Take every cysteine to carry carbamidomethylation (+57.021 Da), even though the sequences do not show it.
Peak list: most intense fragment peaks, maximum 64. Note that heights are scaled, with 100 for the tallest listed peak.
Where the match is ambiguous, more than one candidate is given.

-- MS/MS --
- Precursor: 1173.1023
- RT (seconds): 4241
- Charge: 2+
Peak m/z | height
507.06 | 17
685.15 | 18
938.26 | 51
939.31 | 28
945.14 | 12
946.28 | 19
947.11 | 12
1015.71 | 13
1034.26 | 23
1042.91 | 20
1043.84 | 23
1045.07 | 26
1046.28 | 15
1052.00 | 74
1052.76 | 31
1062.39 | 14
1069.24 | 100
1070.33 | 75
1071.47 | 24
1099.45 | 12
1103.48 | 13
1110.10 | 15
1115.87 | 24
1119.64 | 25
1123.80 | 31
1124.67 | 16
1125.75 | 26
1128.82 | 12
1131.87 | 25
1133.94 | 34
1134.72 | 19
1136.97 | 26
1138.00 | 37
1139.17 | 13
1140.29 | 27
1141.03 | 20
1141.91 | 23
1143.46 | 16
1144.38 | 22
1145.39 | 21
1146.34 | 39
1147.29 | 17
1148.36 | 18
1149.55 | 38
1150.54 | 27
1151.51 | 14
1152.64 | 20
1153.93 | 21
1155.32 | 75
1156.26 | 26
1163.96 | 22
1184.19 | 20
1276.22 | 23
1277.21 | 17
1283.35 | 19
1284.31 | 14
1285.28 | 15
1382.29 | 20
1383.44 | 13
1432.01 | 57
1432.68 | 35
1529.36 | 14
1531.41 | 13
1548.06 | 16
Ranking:
- ELPNAYQFVVDMPGVRPGEVK: highly likely, 90%
Modifications: none | Molecular formula: C106H165N27O31S | Calculated monoisotopic mass: 2344.1886 Da | Intensity explained: 38% | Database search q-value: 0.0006 | Precursor neutral mass: 2344.190 Da | Order not fixed by the main ion series: E1-L2, P3-F8, P13-V15, R16-K21
Peak assignments: [(1069.24, "y10"), (1070.33, "y10 M+1"), (1052.00, "y19²⁺"), (938.26, "y9"), (939.31, "y9 M+1"), (1276.22, "b11"), (1034.26, "a9"), (1163.96, "precursor-H2O²⁺"), (1144.38, "b10-NH3"), (1382.29, "y13"), (1184.19, "y11"), (946.28, "b8-NH3 or y17²⁺"), (1283.35, "y12"), (685.15, "y6"), (1277.21, "b11 M+1"), (507.06, "b5-H2O"), (1143.46, "b10-H2O"), (1284.31, "y12 M+1"), (1062.39, "b9"), (1383.44, "y13 M+1"), (945.14, "b8-H2O")]

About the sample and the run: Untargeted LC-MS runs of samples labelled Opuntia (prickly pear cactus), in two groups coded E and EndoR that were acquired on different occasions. Peptides were generated by digestion with trypsin. How were the ions fragmented? By CID. MS2 resolution: low (0.5 m/z tolerance).